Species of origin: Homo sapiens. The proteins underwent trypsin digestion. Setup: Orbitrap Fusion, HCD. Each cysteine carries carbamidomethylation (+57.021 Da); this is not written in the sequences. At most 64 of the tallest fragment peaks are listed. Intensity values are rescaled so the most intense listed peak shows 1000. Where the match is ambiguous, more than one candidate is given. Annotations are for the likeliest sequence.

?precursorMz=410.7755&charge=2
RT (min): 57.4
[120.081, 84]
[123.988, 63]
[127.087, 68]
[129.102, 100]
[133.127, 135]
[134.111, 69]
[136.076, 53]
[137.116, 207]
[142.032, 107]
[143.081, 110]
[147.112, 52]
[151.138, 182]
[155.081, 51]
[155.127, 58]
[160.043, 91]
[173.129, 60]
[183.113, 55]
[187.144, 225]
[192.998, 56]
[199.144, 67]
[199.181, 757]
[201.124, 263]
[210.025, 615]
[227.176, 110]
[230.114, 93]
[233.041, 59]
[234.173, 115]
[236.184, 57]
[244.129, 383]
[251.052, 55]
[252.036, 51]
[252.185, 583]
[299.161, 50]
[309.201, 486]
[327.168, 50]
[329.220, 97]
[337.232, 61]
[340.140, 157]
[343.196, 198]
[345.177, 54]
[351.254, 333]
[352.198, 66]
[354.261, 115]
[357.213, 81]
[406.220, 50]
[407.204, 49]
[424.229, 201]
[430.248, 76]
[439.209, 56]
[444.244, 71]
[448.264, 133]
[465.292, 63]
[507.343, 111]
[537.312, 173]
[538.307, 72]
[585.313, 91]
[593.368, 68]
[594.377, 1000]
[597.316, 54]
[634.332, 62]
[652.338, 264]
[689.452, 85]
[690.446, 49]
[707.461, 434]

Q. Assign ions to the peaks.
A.
- y6+, 594.377
- a2+, 199.181
- y2+, 252.185
- y7+, 707.461
- int SGV, 244.129
- y3+, 351.254
- int SGVV, 343.196
- y1+, 151.138
- y1-H2O+, 133.127
- y2-H2O+, 234.173
- y5+, 507.343
- b2+, 227.176
- y7-H2O+, 689.452
- int LSGV, 357.213
- y1-NH3+, 134.111

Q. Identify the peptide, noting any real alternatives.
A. {"ILSGVVTK(+4)": "almost certain"}

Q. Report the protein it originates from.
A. Small ribosomal subunit protein uS17 (RPS11, P62280), residues 72 to 79.

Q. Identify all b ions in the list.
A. b2.

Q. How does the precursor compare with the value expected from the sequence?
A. The calculated m/z comes out at 410.7757, for an error of -0.4 ppm.

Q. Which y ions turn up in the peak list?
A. y1, y2, y3, y5, y6 and y7.